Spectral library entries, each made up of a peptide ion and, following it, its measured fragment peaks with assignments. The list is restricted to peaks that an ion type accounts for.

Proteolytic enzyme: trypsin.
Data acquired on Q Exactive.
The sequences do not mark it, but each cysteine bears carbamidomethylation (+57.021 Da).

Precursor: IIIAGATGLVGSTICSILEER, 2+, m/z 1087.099
<175.12, 0.15> (y1)
<199.18, 0.38> (a2)
<227.17, 0.69> (b2)
<242.15, 0.17> (int IAG)
<304.16, 0.22> (y2)
<313.19, 0.19> (int IAGA)
<340.26, 0.14> (b3)
<355.24, 0.08> (int IIAG)
<679.42, 0.12> (b8-H2O)
<906.43, 0.14> (y7)
<1207.60, 0.19> (y10)
<1264.61, 1.00> (y11)
<1363.68, 0.47> (y12)
<1533.80, 0.19> (y14)
<1634.84, 0.14> (y15)
Assignment confidence: confident

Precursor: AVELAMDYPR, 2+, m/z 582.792
<102.05, 0.10> (imm(E))
<104.05, 0.08> (imm(M))
<112.09, 0.04> (imm(R-NH3))
<136.08, 0.15> (imm(Y))
<143.12, 1.00> (a2)
<157.11, 0.01> (y1-H2O)
<157.13, 0.03> (int LA-CO)
<171.11, 0.68> (b2)
<175.09, 0.04> (int AM-CO)
<175.12, 0.23> (y1)
<185.13, 0.05> (int LA)
<201.12, 0.04> (int VE-CO)
<203.09, 0.04> (int AM)
<215.14, 0.19> (int EL-CO)
<225.12, 0.01> (int EL-H2O)
<229.12, 0.07> (int VE)
<243.13, 0.06> (int EL)
<247.07, 0.05> (int MD)
<255.15, 0.35> (y2-NH3)
<272.17, 0.18> (y2)
<296.16, 0.05> (int ELA-H2O)
<300.16, 0.19> (b3)
<314.17, 0.07> (int ELA)
<318.11, 0.09> (int AMD)
<417.23, 0.02> (y3-H2O)
<418.21, 0.08> (y3-NH3)
<435.24, 0.73> (y3)
<533.24, 0.01> (y4-NH3)
<550.26, 0.19> (y4)
<681.30, 0.22> (y5)
<752.34, 0.59> (y6)
<865.43, 0.39> (y7)
<976.45, 0.03> (y8-H2O)
<994.47, 0.34> (y8)
Assignment confidence: confident

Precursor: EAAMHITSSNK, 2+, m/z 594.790
<102.06, 0.06> (a1)
<104.05, 0.11> (imm(M))
<110.07, 0.69> (imm(H))
<129.10, 1.00> (y1-H2O)
<130.09, 0.27> (y1-NH3)
<147.11, 0.23> (y1)
<173.09, 0.21> (a2)
<183.08, 0.12> (b2-H2O)
<201.09, 0.34> (b2)
<223.16, 0.16> (int HI-CO)
<244.13, 0.07> (a3)
<251.15, 0.23> (int HI)
<254.11, 0.09> (b3-H2O)
<261.16, 0.15> (y2)
<269.11, 0.11> (int MH)
<272.13, 0.24> (b3)
<340.14, 0.13> (int AMH)
<352.20, 0.04> (int HIT)
<393.71, 0.16> (y7^2)
<435.22, 0.15> (y4)
<453.23, 0.05> (int AMHI)
<459.23, 0.03> (y8^2)
<512.23, 0.15> (a5)
<522.21, 0.39> (b5-H2O)
<536.27, 0.39> (y5)
<540.22, 0.20> (b5)
<631.34, 0.04> (y6-H2O)
<649.35, 0.22> (y6)
<786.41, 0.21> (y7)
Assignment confidence: confident

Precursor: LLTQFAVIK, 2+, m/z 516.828
<101.07, 0.08> (imm(Q))
<129.10, 0.35> (y1-H2O)
<130.09, 0.33> (y1-NH3)
<147.11, 0.46> (y1)
<199.18, 1.00> (a2)
<227.18, 0.17> (b2)
<242.19, 0.04> (y2-H2O)
<260.20, 0.31> (y2)
<284.20, 0.04> (int AVI)
<318.18, 0.23> (int FAV)
<347.17, 0.16> (int QFA)
<359.27, 0.10> (y3)
<377.18, 0.30> (int TQF)
<430.30, 0.14> (y4)
<446.24, 0.05> (int QFAV)
<448.22, 0.31> (int TQFA)
<577.38, 0.23> (y5)
<688.40, 0.08> (y6-NH3)
<705.43, 0.09> (y6)
<806.48, 0.37> (y7)
Assignment confidence: confident

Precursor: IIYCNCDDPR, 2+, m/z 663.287
<136.08, 0.19> (imm(Y))
<158.09, 0.02> (y1-NH3)
<175.12, 0.15> (y1)
<199.18, 0.26> (a2)
<227.18, 0.07> (b2)
<254.16, 0.02> (y2-H2O)
<255.14, 0.03> (y2-NH3)
<272.17, 1.00> (y2)
<275.08, 0.01> (int CN)
<324.10, 0.02> (int YC)
<505.14, 0.01> (int NCDD)
<776.30, 0.03> (y6)
<936.32, 0.02> (y7)
<1099.39, 0.05> (y8)
Assignment confidence: confident